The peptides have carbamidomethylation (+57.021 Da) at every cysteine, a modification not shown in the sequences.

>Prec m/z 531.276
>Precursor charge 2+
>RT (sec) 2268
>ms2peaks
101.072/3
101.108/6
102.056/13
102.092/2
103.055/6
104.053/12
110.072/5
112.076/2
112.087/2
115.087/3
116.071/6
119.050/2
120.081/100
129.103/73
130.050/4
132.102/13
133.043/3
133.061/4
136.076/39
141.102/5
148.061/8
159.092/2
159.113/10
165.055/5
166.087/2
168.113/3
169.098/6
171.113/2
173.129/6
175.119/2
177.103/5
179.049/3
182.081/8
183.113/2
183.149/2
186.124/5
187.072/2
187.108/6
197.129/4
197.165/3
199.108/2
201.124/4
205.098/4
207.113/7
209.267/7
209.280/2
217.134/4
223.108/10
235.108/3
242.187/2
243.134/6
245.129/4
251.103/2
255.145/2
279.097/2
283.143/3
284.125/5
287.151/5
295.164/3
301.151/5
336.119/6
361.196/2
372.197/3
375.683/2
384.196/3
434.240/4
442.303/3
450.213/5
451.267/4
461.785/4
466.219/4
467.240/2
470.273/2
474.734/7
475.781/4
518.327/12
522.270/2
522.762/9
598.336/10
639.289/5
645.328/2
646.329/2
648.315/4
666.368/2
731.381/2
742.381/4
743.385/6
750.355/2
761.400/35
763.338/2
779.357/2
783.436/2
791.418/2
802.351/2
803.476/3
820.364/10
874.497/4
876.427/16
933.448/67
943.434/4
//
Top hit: KGDYFRYL - 99%
PTMs: none
Chemical formula: C51H72N12O13
Theoretical neutral mass: 1060.5342 Da
Intensity explained: 48%
Bond coverage: 7 of 7
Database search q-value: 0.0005
Order not fixed by the main ion series: none
Matched peaks: 120.081 is Imm-F, 933.448 is y7, 136.076 is Imm-Y, 761.400 is y5, 876.427 is y6, 132.102 is y1, 598.336 is y4, 522.762 is p-NH3^2, 169.098 is b2-NH3, 101.108 is a1, 336.119 is int GDY, 186.124 is b2, 301.151 is b3, 284.125 is b3-NH3, 451.267 is y3, 434.240 is y3-NH3, 295.164 is y2, 168.113 is b2-H2O, 283.143 is b3-H2O, 384.196 is b6^2, 467.240 is int YFR, 251.103 is int DY-CO, 750.355 is b6-NH3, 375.683 is b6-NH3^2, 112.087 is Imm-R-NH3, 522.270 is p-H2O^2, 279.097 is int DY

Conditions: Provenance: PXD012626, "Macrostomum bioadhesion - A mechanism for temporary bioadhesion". The sample originates from Macrostomum lignano. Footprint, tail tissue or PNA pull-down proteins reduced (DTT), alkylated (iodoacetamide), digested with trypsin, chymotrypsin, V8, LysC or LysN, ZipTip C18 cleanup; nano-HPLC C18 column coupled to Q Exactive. Recorded for this sample: strain: DV1; material: tail tissue; extract: deglycosylated. Protease: Lys-N. Instrument: Q Exactive; fragmentation: HCD.